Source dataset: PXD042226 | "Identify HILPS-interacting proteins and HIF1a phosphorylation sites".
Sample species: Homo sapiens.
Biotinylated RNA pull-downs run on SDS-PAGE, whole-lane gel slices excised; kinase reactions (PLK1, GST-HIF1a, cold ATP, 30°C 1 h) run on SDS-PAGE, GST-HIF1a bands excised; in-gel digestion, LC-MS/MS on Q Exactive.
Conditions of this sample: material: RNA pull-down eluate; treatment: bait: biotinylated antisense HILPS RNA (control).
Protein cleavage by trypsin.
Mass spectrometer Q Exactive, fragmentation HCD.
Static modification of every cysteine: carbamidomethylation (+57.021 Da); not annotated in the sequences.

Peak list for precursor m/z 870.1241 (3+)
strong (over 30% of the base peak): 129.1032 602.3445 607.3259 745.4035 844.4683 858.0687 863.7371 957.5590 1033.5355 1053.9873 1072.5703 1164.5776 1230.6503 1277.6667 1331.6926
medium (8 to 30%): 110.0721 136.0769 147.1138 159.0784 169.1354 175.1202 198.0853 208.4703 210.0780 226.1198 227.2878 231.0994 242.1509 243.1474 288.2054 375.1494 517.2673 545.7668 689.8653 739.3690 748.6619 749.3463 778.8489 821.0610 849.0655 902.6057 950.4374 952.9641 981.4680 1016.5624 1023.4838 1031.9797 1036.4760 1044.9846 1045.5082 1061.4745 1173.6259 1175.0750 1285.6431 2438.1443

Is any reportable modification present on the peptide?
Yes, namely methylation on E18.

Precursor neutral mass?
Computed: 2607.350 Da. Method: (m/z − 1.00728) × 3.

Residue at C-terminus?
Arginine, R.

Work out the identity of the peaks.
- y1, 175.1202
- y2, 288.2054
- y4, 602.3445
- y5, 745.4035
- y6, 844.4683
- y7, 957.5590
- y8, 1072.5703
- y9, 1173.6259
- y10, 1230.6503
- y11, 1331.6926
- b2, 242.1509
- b5, 607.3259
- b9, 1033.5355
- b9++, 517.2673
- b10, 1164.5776
- b11, 1277.6667
- b12++, 689.8653
- TG internal, 159.0784
- TE internal, 231.0994
- imm. H, 110.0721

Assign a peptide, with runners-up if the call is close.
LQVEHPVTEMITGTDLVE(me)WQLR
Est. probability: 90%
Could also be: nothing close

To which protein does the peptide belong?
Methylcrotonoyl-CoA carboxylase subunit alpha, mitochondrial (MCCC1, Q96RQ3), residues 340 to 361.

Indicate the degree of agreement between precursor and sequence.
m/z calculated: 870.1195. Resulting error: +5.3 ppm.

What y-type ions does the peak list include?
y1, y2, y4, y5, y6, y7, y8, y9, y10 and y11.